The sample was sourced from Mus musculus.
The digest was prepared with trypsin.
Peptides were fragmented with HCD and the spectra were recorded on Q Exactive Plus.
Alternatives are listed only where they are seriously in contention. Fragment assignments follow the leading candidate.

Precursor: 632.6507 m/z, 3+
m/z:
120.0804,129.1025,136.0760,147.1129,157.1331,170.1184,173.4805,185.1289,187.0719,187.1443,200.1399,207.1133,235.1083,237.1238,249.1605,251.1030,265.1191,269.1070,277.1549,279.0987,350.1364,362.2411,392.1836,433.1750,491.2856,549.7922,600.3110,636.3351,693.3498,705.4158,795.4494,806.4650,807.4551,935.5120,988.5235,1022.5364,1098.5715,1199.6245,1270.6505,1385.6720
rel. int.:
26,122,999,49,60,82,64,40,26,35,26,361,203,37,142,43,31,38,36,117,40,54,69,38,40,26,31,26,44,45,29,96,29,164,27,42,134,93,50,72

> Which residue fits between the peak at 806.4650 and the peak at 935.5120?
The gap equals 129.0470 and corresponds to glutamate (E), which has a residue mass of 129.0426.

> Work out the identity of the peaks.
129.10,y1-H2O
136.08,imm(Y)
147.11,y1
157.13,int AL-CO
185.13,int AL
187.07,int DA
207.11,a2
235.11,b2
237.12,int TY-CO
249.16,int LY-CO
251.10,int YD-CO
265.12,int TY
277.15,int LY
279.10,int YD
350.14,int YDA
362.24,y3
392.18,int LYD
491.29,y4
549.79,y8++
600.31,y9++
693.35,y11++
705.42,y5
806.47,y6
935.51,y7
1098.57,y8
1199.62,y9
1270.65,y10
1385.67,y11

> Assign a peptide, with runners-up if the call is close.
YALYDATYETK(hib)ESKK
How sure: 0.90

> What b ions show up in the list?
b2.

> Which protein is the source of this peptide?
Cofilin-1 (Cfl1, P18760), residues 82 to 96 (other genes whose proteins hold it: 1).

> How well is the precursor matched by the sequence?
From the calculated m/z, 632.6473, an error of +5.4 ppm follows.